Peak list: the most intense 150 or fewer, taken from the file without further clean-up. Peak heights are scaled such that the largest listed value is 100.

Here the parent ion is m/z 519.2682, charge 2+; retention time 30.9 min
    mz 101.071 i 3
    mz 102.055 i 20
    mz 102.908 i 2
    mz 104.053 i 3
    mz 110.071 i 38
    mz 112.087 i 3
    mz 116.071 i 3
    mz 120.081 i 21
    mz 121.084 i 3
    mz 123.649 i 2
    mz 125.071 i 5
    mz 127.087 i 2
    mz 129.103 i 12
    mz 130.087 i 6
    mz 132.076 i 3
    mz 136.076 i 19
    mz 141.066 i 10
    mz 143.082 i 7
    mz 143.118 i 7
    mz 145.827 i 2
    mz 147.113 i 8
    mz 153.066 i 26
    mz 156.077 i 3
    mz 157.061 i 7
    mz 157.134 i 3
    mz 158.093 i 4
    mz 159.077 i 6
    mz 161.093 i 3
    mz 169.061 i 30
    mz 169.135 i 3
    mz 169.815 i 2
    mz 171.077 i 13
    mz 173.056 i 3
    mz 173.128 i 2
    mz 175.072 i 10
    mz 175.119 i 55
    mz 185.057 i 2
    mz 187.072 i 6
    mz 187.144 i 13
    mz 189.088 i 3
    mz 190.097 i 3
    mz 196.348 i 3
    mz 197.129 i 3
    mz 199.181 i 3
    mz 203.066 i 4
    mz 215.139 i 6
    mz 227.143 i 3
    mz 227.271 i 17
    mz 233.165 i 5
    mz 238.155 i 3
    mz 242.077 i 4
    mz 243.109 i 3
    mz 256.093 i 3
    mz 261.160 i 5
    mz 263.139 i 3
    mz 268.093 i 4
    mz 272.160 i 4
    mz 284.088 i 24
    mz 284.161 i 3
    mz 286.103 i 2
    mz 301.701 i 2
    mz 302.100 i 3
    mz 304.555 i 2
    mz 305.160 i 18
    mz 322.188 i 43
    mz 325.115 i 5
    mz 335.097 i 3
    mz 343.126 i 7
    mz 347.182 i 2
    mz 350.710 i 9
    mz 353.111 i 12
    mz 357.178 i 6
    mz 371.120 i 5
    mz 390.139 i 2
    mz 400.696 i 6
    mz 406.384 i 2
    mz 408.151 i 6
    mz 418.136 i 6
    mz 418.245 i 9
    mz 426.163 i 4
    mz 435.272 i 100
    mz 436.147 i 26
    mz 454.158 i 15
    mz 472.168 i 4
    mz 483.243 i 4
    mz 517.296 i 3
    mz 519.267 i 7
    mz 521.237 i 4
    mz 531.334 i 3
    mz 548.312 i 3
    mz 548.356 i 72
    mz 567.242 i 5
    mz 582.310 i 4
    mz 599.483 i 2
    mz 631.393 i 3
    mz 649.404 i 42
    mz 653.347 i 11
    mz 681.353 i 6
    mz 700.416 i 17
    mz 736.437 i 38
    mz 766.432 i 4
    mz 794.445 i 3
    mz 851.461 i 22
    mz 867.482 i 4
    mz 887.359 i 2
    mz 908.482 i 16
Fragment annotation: 175.12 (y1 +R); 322.19 (y2 +F); 435.27 (y3 +L); 548.36 (y4 +I); 649.40 (y5 +T); 736.44 (y6 +S); 851.46 (y7 +D); 908.48 (y8 +G); 187.07 (b2 +EG); 302.10 (b3 +D); 158.09 (y1-NH3); 305.16 (y2-NH3); 418.25 (y3-NH3); 531.33 (y4-NH3); 631.39 (y5-H2O); 169.06 (b2-H2O); 284.09 (b3-H2O); 371.12 (b4-H2O); 472.17 (b5-H2O); 102.06 (a1); 159.08 (a2); 519.27 (parent++); 161.09 (ST-CO internal); 171.08 (ST-H2O internal); 173.06 (GD internal); 175.07 (DS-CO internal); 185.06 (DS-H2O internal); 187.14 (TI-CO internal); 189.09 (ST internal); 197.13 (TI-H2O internal); 203.07 (DS internal); 215.14 (TI internal); 233.17 (LF-CO internal); 261.16 (LF internal); 112.09 (R-NH3 immonium); 120.08 (F immonium); 121.08 (F immonium isotope)
ID: EGDSTILFR (confidence 0.99)
Calculated mass: 1036.5189 Da; Precursor error: +2.8 ppm; Intensity explained: 60%; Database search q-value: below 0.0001; Order not shown by the fragments: none

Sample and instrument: Protein digestion was performed with trypsin. MS/MS fragmentation: HCD.